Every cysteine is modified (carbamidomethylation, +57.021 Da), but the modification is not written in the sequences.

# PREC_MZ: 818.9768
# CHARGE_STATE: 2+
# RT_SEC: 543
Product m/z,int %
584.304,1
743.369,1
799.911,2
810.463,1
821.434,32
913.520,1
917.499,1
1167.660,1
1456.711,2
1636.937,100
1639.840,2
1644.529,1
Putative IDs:
  LKLDHLGKEVLESR (60%)
  none of these (40%)
Neutral mass: 1635.939 Da
Peak annotations: 810.46 (parent-NH3(2+)); 917.50 (y8); 1167.66 (y10); 1636.94 (parent)

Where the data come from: The specimen is from Escherichia coli. Conditions of this sample: material: affinity-purified GFP-mCherry reporter protein; extract: trypsin and chymotrypsin digest. Peptides were produced with trypsin as the protease. Acquisition instrument: timsTOF Pro.